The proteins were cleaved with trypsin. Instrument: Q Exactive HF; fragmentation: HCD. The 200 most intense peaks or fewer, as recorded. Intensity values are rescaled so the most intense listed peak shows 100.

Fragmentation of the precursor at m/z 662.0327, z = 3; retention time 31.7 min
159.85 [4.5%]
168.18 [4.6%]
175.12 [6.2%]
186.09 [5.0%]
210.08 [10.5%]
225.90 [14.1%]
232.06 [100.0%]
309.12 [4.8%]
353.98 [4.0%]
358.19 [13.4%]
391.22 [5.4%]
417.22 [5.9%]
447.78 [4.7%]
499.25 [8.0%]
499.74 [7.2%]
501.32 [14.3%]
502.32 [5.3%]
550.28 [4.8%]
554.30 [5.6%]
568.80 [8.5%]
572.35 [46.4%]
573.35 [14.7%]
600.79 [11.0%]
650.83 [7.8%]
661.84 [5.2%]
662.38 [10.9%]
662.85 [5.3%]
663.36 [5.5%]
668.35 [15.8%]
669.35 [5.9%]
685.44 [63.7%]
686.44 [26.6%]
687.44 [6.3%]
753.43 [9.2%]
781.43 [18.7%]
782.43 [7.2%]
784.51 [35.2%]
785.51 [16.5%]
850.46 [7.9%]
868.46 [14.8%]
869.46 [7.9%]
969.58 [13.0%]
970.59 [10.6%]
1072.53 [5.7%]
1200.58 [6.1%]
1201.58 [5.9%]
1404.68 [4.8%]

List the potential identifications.
SNRPVNLSM[+15.9949]GQVLAVNLR
Confidence: confident

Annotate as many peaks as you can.
175.12: y1; 501.32: y4; 572.35: y5; 685.44: y6; 784.51: y7; 969.58: y9; 358.19: b3; 554.30: b5; 668.35: b6; 781.43: b7; 391.22: b7^2+; 868.46: b8; 1072.53: b10; 1200.58: b11; 600.79: b11^2+; 850.46: b8-H2O; 499.25: b9-H2O^2+; 499.74: b9-NH3^2+; 753.43: a7; 186.09: int. GQ; 502.32: y4 13C; 669.35: b6 13C; 686.44: y6 13C; 687.44: y6 13C2; 782.43: b7 13C; 785.51: y7 13C; 869.46: b8 13C; 970.59: y9 13C; 1201.58: b11 13C